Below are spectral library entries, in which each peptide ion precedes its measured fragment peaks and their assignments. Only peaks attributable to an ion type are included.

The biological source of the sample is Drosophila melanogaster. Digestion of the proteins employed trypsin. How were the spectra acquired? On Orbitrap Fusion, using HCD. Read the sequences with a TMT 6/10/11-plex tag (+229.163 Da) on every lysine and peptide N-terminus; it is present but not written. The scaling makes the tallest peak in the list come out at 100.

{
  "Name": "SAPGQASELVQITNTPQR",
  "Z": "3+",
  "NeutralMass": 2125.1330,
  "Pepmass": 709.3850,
  "mass": [175.119, 199.071, 216.098, 217.082, 226.119, 228.134, 230.170, 283.140, 317.202, 360.244, 383.204, 388.239, 400.230, 501.278, 542.314, 598.294, 615.321, 642.378, 670.373, 699.339, 713.416, 716.369, 741.410, 810.432, 828.443, 829.453, 929.490, 939.502, 940.485, 957.486, 957.505, 1056.580, 1070.569],
  "height": [39, 24, 8, 17, 13, 14, 56, 17, 13, 10, 40, 100, 49, 23, 49, 7, 29, 14, 84, 7, 7, 93, 56, 24, 19, 71, 16, 8, 23, 66, 53, 38, 29],
  "ion": ["y1", "int(SE-H2O)", "int(TN)", "int(SE)", "int(PQ)", "int(VQ)", "intact tag", "int(PGQ)", "b1", "a2", "y3-NH3", "b2", "y3", "y4", "b4", "y5-NH3", "y5", "a5", "b5", "y6-NH3", "a6", "y6", "b6", "b7-H2O", "b7", "y7", "a8", "y8-H2O", "y8-NH3", "b8", "y8", "y9", "b9"]
}
Confidence: 0.99